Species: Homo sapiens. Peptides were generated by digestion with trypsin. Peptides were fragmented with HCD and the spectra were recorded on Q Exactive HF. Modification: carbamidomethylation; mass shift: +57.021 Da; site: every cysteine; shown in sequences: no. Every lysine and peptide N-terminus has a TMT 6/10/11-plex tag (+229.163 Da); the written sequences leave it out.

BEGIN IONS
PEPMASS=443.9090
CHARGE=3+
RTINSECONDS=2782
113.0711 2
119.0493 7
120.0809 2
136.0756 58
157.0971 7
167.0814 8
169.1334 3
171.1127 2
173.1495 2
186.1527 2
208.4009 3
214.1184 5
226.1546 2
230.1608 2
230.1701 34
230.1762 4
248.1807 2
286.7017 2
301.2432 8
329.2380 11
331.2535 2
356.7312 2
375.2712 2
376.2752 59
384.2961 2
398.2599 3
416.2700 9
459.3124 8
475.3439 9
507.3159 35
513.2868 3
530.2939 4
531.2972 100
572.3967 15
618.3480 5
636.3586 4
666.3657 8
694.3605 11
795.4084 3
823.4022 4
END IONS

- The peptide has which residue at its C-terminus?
  K, that is, lysine.

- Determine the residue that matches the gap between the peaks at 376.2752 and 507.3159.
  The residue matching the gap of 131.0407 is methionine (M), residue mass 131.0405.

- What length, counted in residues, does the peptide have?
  It contains 7 residues.

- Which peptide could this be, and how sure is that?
  1) VSDYEMK (confident, 99%)

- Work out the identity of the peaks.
  b(3)	531.2972
y(1)	376.2752
imm Y	136.0756
y(2)	507.3159
whole tag	230.1701
b(4)	694.3605
b(1)	329.2380
b(2)	416.2700
a(4)	666.3657
a(1)	301.2432
y(3)-H2O	618.3480
y(3)	636.3586
b(5)	823.4022
a(5)	795.4084
b(3)-H2O	513.2868
b(2)-H2O	398.2599